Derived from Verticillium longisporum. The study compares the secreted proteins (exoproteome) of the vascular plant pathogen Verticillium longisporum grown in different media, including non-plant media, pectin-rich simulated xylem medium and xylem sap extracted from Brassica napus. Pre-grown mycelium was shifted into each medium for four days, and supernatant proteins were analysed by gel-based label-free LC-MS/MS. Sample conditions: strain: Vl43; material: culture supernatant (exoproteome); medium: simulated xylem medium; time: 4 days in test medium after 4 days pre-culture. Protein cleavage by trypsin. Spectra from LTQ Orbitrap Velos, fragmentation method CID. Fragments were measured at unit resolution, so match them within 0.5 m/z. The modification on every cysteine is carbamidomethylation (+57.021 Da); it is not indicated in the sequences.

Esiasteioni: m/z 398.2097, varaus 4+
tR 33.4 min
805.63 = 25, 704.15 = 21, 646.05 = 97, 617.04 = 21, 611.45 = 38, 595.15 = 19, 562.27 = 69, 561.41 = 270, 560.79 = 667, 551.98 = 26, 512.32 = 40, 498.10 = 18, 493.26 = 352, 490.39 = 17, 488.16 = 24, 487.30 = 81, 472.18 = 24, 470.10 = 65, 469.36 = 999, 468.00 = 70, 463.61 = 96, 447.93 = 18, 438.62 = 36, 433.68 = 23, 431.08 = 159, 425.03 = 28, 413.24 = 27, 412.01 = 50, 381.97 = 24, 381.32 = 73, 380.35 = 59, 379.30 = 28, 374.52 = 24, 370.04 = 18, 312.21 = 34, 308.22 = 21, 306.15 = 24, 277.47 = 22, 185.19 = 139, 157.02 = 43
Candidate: IADGIWEHGVVTHR 99%
Modified residues: none
Monoisotopic mass: 1588.8110 Da
Explained intensity: 71%
Bond coverage: 8 of 13
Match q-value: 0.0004
Organism: Verticillium longisporum
Residues the ladder does not order: G4-I5, E7-G9, V11-T12, H13-R14
Peak labels: {"469.36": "y12^3", "560.79": "y9^2", "493.26": "y13^3", "431.08": "y11^3", "185.19": "b2", "646.05": "y11^2", "463.61": "y12-H2O^3 or y12-NH3^3", "487.30": "y13-H2O^3 or y13-NH3^3", "468.00": "y8^2", "512.32": "y4", "611.45": "y5", "312.21": "y2"}